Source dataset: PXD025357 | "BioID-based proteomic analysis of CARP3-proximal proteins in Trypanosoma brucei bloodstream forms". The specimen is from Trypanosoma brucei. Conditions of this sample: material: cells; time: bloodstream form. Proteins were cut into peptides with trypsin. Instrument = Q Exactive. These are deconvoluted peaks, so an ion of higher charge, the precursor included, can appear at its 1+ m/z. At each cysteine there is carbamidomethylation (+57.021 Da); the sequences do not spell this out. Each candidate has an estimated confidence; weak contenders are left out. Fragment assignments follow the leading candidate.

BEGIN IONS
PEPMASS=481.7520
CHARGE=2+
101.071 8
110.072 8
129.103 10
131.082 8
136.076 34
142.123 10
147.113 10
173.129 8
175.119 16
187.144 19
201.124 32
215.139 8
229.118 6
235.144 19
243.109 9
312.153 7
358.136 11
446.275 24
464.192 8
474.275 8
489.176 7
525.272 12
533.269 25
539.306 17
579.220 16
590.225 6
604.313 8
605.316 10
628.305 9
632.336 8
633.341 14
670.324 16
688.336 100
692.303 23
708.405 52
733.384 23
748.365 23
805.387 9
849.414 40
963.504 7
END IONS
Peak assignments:
m/z 101.07: imm(Q)
m/z 129.10: y1-H2O+
m/z 147.11: y1+
m/z 187.14: a2+
m/z 215.14: b2+
m/z 312.15: b3-H2O+
m/z 633.34: y5+
m/z 748.37: y6+
m/z 849.41: y7+
Proposed sequence: ITDNQMIK, probability 0.98
Modifications: none
Theoretical neutral mass: 961.4903 Da
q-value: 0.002
Precursor neutral mass: 961.489 Da